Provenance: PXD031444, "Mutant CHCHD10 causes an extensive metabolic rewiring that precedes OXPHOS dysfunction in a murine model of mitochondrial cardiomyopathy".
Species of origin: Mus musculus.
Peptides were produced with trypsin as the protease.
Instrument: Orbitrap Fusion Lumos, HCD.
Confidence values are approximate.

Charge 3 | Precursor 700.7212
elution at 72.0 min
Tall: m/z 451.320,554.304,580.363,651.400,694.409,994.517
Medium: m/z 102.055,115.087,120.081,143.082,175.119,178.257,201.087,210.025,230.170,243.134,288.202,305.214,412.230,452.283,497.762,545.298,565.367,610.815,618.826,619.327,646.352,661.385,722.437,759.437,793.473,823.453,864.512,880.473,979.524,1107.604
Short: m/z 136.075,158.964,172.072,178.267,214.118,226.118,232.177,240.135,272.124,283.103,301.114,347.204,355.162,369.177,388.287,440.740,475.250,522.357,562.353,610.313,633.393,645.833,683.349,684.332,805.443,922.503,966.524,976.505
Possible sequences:
1) [TMTpro]-FLEEGNLEAAAAEK[TMTpro] (prob. 99%)
PTMs: a TMTpro tag on the N-terminus and a TMTpro tag on K14
Monoisotopic mass: 2099.1396 Da
Precursor mass error: +1.0 ppm
Share of listed intensity explained: 67%
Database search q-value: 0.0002
Source protein: Oxysterol-binding protein-related protein 6 (Osbpl6, Q8BXR9)
Location: 884-897
Measured neutral mass: 2099.142 Da
Order not shown by the fragments: none
Marked peaks:
451.320: y1
580.363: y2
651.400: y3
722.437: y4
793.473: y5
864.512: y6
452.283: b1
565.367: b2
694.409: b3
823.453: b4
880.473: b5
994.517: b6
1107.604: b7
562.353: y2-18
633.393: y3-18
805.443: b4-18
976.505: b6-18
966.524: a6
115.087: internal-AA-28
143.082: internal-AA
172.072: internal-GN
201.087: internal-EA
214.118: internal-AAA
243.134: internal-LE
272.124: internal-EAA
283.103: internal-EGN-18
301.114: internal-EGN
102.055: imm. E
120.081: imm. F
305.214: cleaved tag